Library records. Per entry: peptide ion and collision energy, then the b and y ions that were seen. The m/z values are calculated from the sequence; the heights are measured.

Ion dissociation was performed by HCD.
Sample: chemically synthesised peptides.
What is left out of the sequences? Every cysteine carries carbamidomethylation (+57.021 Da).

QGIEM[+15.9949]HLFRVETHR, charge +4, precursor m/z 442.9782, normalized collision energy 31
175.119 ... 4038 "y1"
207.116 ... 238 "y3 2+"
312.178 ... 359 "y2"
398.888 ... 2651 "y9 3+"
399.222 ... 3210 "y6 2+"
413.226 ... 1119 "y3"
447.900 ... 1914 "y10 3+"
472.757 ... 7470 "y7 2+"
490.914 ... 1083 "y11 3+"
528.609 ... 760 "y12 3+"
529.299 ... 9999 "y8 2+"
542.268 ... 381 "y4"
547.616 ... 674 "y13 3+"
597.828 ... 6137 "y9 2+"
641.337 ... 820 "y5"
671.346 ... 1079 "y10 2+"
735.867 ... 1061 "y11 2+"

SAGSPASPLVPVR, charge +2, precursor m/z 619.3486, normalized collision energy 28
159.076 ... 1910 "b2"
175.119 ... 1008 "y1"
216.098 ... 1616 "b3"
303.130 ... 3271 "b4"
340.726 ... 492 "y6 2+"
371.240 ... 5068 "y3"
384.242 ... 349 "y7 2+"
400.183 ... 474 "b5"
468.287 ... 9999 "y9 2+"
470.309 ... 482 "y4"
471.220 ... 426 "b6"
511.803 ... 827 "y10 2+"
558.252 ... 831 "b7"
680.445 ... 5058 "y6"
767.477 ... 2688 "y7"
838.515 ... 1246 "y8"
867.457 ... 743 "b10"
935.567 ... 9560 "y9"
1079.621 ... 745 "y11"

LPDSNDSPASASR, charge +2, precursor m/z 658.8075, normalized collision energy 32
175.119 ... 285 "y1"
211.144 ... 526 "b2"
262.151 ... 297 "y2"
294.659 ... 69 "y6 2+"
326.171 ... 543 "b3"
333.188 ... 349 "y3"
413.203 ... 261 "b4"
420.220 ... 479 "y4"
491.257 ... 282 "y5"
527.246 ... 172 "b5"
553.739 ... 53 "y11 2+"
588.310 ... 3652 "y6"
602.265 ... 9999 "y12 2+"
642.273 ... 572 "b6"
675.342 ... 3442 "y7"
729.305 ... 168 "b7"
790.369 ... 1608 "y8"
897.395 ... 32 "b9"
904.412 ... 1337 "y9"
991.444 ... 2442 "y10"
1055.464 ... 51 "b11"
1106.471 ... 3559 "y11"
1203.524 ... 806 "y12"

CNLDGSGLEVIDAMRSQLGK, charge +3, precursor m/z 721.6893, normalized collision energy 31
147.113 ... 3838 "y1"
204.134 ... 2746 "y2"
275.081 ... 9979 "b2"
317.218 ... 1103 "y3"
388.165 ... 3161 "b3"
445.747 ... 640 "y8 2+"
503.261 ... 723 "y9 2+"
559.803 ... 713 "y10 2+"
609.337 ... 696 "y11 2+"
673.858 ... 2273 "y12 2+"
730.401 ... 640 "y13 2+"
758.911 ... 4338 "y14 2+"
802.427 ... 2807 "y15 2+"
819.451 ... 1125 "y7"
830.938 ... 8974 "y16 2+"
888.451 ... 9999 "y17 2+"
890.488 ... 3220 "y8"
944.993 ... 5327 "y18 2+"
1005.515 ... 5087 "y9"
1118.599 ... 3962 "y10"
1217.667 ... 2114 "y11"

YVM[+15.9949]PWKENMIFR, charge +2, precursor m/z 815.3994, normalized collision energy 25
175.119 ... 709 "y1"
263.139 ... 2228 "b2"
322.187 ... 497 "y2"
410.174 ... 4516 "b3"
610.816 ... 3134 "y9 2+"
680.355 ... 619 "y5"
684.334 ... 9325 "y10 2+"
733.868 ... 1295 "y11 2+"
809.397 ... 1639 "y6"
937.492 ... 1219 "y7"
1123.572 ... 762 "y8"
1220.625 ... 9999 "y9"
1367.660 ... 1152 "y10"

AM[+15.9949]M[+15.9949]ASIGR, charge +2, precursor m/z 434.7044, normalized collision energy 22
219.080 ... 4973 "b2"
232.140 ... 1052 "y2"
325.668 ... 989 "y6 2+"
366.115 ... 1483 "b3"
399.186 ... 4016 "y7 2+"
432.257 ... 2434 "y4"
503.294 ... 3532 "y5"
650.329 ... 9999 "y6"

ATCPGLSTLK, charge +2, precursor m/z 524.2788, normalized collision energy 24
147.113 ... 156 "y1"
173.092 ... 1149 "b2"
260.197 ... 86 "y2"
333.123 ... 1015 "b3"
358.221 ... 314 "y7 2+"
361.245 ... 118 "y3"
438.236 ... 6918 "y8 2+"
448.277 ... 453 "y4"
488.760 ... 500 "y9 2+"
561.361 ... 119 "y5"
600.281 ... 93 "b6"
618.382 ... 524 "y6"
715.435 ... 9999 "y7"
875.466 ... 2754 "y8"
901.445 ... 26 "b9"

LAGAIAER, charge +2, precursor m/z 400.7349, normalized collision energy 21
175.119 ... 267 "y1"
185.128 ... 3872 "b2"
242.150 ... 812 "b3"
244.645 ... 165 "y4 2+"
304.162 ... 140 "y2"
308.674 ... 229 "y6 2+"
313.187 ... 901 "b4"
344.193 ... 334 "y7 2+"
375.199 ... 1631 "y3"
426.271 ... 244 "b5"
488.283 ... 1902 "y4"
559.320 ... 595 "y5"
616.341 ... 9999 "y6"
687.378 ... 3195 "y7"

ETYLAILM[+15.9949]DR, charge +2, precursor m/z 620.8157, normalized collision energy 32
175.119 ... 1350 "y1"
231.098 ... 1691 "b2"
290.146 ... 519 "y2"
332.178 ... 154 "y5 2+"
367.697 ... 55 "y6 2+"
394.161 ... 1858 "b3"
424.239 ... 126 "y7 2+"
437.181 ... 1623 "y3"
505.771 ... 76 "y8 2+"
507.245 ... 469 "b4"
550.265 ... 5405 "y4"
578.282 ... 446 "b5"
663.349 ... 6049 "y5"
691.366 ... 124 "b6"
734.387 ... 9999 "y6"
847.471 ... 2973 "y7"
1010.534 ... 1470 "y8"
1111.582 ... 41 "y9"

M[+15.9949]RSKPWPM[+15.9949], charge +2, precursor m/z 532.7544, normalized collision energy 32
166.053 ... 6796 "y1"
263.106 ... 9999 "y2"
304.144 ... 134 "b2"
308.665 ... 165 "b5 2+"
391.176 ... 142 "b3"
401.705 ... 843 "b6 2+"
449.185 ... 276 "y3"
450.231 ... 1058 "b7 2+"
459.237 ... 278 "y7 2+"
519.271 ... 818 "b4"
546.238 ... 267 "y4"
616.324 ... 425 "b5"
761.365 ... 155 "y6"
802.403 ... 4980 "b6"
917.466 ... 124 "y7"

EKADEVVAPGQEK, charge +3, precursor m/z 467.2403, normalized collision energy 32
147.113 ... 1134 "y1"
258.145 ... 1577 "b2"
276.155 ... 433 "y2"
279.648 ... 5161 "y5 2+"
315.166 ... 404 "y6 2+"
329.182 ... 289 "b3"
386.198 ... 552 "b7 2+"
404.214 ... 395 "y3"
444.209 ... 441 "b4"
461.235 ... 2220 "y4"
558.288 ... 9999 "y5"
573.251 ... 1262 "b5"
627.304 ... 342 "b12 2+"
629.325 ... 3855 "y6"
672.320 ... 2966 "b6"
728.394 ... 1028 "y7"
771.388 ... 903 "b7"

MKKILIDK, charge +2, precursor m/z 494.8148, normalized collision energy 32
147.113 ... 3232 "y1"
260.143 ... 2583 "b2"
262.140 ... 3742 "y2"
307.707 ... 40 "b5 2+"
364.249 ... 64 "b6 2+"
365.247 ... 422 "y6 2+"
375.224 ... 1819 "y3"
388.238 ... 623 "b3"
421.762 ... 273 "b7 2+"
429.295 ... 3217 "y7 2+"
488.308 ... 2663 "y4"
501.322 ... 1118 "b4"
601.392 ... 4262 "y5"
614.406 ... 949 "b5"
727.490 ... 1041 "b6"
729.487 ... 9999 "y6"
842.517 ... 1034 "b7"
857.582 ... 2274 "y7"

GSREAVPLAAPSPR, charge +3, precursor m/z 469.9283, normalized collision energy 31
175.119 ... 744 "y1"
228.632 ... 2688 "y4 2+"
264.150 ... 381 "y5 2+"
272.172 ... 710 "y2"
300.659 ... 166 "b6 2+"
301.162 ... 100 "b3"
349.185 ... 4465 "b7 2+"
359.204 ... 977 "y3"
404.737 ... 654 "y8 2+"
405.727 ... 1110 "b8 2+"
441.246 ... 1210 "b9 2+"
456.257 ... 9999 "y4"
476.764 ... 188 "b10 2+"
501.242 ... 1161 "b5"
525.291 ... 111 "b11 2+"
527.294 ... 3249 "y5"
598.331 ... 6596 "y6"
600.310 ... 5385 "b6"
711.415 ... 1467 "y7"
808.468 ... 713 "y8"
810.447 ... 1838 "b8"
881.484 ... 1225 "b9"
952.521 ... 448 "b10"